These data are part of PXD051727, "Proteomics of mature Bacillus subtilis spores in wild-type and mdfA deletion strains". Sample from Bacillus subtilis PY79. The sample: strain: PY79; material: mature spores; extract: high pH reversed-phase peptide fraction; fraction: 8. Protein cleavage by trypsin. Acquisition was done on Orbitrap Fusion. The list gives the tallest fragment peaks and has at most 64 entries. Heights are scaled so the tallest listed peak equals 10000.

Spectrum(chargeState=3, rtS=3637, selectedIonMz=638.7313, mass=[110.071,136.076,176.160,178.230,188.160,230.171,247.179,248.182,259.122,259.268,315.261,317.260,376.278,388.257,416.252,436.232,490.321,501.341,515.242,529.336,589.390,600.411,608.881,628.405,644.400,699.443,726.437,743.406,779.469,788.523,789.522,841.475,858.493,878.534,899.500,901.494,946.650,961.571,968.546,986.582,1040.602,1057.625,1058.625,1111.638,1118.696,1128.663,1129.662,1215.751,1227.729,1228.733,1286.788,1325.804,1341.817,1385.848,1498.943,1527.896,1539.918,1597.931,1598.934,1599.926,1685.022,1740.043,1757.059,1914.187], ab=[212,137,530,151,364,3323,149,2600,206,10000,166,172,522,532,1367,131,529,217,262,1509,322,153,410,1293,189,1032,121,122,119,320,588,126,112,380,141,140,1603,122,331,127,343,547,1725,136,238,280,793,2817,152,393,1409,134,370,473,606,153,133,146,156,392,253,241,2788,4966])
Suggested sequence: (+229.16)-WLVAPGDK(+229.16)VNK(+229.16) 99%
PTMs: a TMT 6/10/11-plex tag on the N-terminus, a TMT 6/10/11-plex tag on K8 and a TMT 6/10/11-plex tag on K11 | Formula: C81[13C]12H151N18[15N]3O21 | Explained intensity: 47% | Backbone bonds with an ion: 9 of 10 | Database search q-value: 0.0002 | Stretches of unproven order: G6-D7
What each peak is:
376.278,y1
490.321,y2
589.390,y3
946.650,y4
1118.696,y6
1215.751,y7
1286.788,y8
1385.848,y9
1498.943,y10
416.252,b1
529.336,b2
628.405,b3
699.443,b4
968.546,b7
1325.804,b8
388.257,a1
501.341,a2
600.411,a3
1914.187,parent
726.437,internal-PGDK(+229.16)V
230.171,intact tag